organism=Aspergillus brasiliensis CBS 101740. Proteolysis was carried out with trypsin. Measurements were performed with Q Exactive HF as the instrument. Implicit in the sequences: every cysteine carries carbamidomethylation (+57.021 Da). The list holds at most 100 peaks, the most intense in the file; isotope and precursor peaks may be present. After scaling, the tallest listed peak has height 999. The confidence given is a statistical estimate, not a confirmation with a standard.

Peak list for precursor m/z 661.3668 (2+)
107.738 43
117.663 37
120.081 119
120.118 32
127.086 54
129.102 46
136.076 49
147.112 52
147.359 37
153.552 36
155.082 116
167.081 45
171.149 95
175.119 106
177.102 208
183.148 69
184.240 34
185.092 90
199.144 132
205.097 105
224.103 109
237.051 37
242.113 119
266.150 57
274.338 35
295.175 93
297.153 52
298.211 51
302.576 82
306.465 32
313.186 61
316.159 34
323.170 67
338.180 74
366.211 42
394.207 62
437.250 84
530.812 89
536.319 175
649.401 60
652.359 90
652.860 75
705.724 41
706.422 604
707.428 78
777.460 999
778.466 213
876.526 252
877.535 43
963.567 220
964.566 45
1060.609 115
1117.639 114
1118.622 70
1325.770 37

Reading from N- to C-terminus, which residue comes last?
R, arginine.

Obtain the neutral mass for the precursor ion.
A neutral mass of 1320.719 Da follows from (m/z − 1.00728) × 2.

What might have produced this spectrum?
GFGPSVAGIVVYR (confidence 99%)

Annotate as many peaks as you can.
immonium F at 120.081 | int(GP-CO) at 127.086 | immonium Y at 136.076 | int(GP) at 155.082 | int(PS-H2O) at 167.081 | int(VV-CO) at 171.149 | y1 at 175.119 | a2 at 177.102 | int(PS) at 185.092 | int(VV) at 199.144 | b2 at 205.097 | int(GPS-H2O) at 224.103 | int(GPS) at 242.113 | y2 at 338.180 | y3 at 437.250 | y10++ at 530.812 | y4 at 536.319 | y5 at 649.401 | p-H2O++ at 652.359 | p-H2O++ isotope at 652.860 | y6 at 706.422 | y6 isotope at 707.428 | y7 at 777.460 | y7 isotope at 778.466 | y8 at 876.526 | y8 isotope at 877.535 | y9 at 963.567 | y9 isotope at 964.566 | y10 at 1060.609 | y11 at 1117.639

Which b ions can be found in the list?
b2.

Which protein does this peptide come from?
ADP/ATP translocase (ASPBRDRAFT_44794, A0A1L9UFY7), residues 137 to 149.

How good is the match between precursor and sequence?
Since the calculated m/z is 661.3668, the error works out to 0.0 ppm.